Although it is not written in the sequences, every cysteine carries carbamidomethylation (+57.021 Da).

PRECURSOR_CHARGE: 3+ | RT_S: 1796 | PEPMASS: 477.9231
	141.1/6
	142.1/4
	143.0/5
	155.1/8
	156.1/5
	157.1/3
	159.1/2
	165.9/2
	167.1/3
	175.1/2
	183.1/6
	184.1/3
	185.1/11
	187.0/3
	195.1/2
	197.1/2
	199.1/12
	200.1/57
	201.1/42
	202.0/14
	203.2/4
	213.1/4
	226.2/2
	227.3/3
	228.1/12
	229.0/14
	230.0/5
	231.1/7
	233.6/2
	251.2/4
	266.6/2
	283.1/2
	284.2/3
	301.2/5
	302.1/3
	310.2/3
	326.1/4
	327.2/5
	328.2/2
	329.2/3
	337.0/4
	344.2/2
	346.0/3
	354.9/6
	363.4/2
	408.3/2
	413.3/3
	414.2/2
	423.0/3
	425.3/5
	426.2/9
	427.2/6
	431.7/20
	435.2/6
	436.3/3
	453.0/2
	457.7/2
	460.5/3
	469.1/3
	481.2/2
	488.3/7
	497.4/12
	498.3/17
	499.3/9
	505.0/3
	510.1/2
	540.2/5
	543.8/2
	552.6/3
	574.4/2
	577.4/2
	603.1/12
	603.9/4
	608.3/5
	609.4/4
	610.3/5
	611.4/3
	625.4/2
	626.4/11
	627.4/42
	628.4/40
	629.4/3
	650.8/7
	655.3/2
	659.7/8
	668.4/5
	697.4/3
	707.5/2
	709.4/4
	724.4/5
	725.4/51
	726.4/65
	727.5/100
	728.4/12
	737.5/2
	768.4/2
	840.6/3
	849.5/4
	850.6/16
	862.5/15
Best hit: LLTEIHGGAGGPSGR(+10)
Estimated probability: 99%
Modified residues: a heavy SILAC label on R15 | Theoretical neutral mass: 1430.7505 Da | Mass error: -2.1 ppm | Share of listed intensity explained: 17% | Protein: Ubiquitin-conjugating enzyme E2 S (UBE2S, Q16763) | Residues: 150-164
Fragment annotation:
y9	725.4
y10^2	431.7
y10	862.5
a2	199.1
y13^2	603.1
y1	185.1
y4	426.2
y8	668.4
y6	540.2
b2	227.3
y3	329.2

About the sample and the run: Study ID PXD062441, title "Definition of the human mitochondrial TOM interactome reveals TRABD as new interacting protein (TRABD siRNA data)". The sample material stems from Homo sapiens. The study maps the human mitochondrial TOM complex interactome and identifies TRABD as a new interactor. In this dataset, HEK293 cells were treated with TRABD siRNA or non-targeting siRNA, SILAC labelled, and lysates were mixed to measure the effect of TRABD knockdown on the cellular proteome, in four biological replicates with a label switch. Sample details: strain: HEK293 Flp-In T-REx; material: whole cell lysate; medium: SILAC DMEM high glucose with 10% dialyzed FBS; time: 72 h after siRNA transfection; silac mix: TRABD siRNA versus non-targeting siRNA. Peptides were produced with trypsin as the protease. Spectra were recorded on Orbitrap Ascend using HCD fragmentation. Low-resolution MS/MS; allow 0.5 m/z on fragment masses.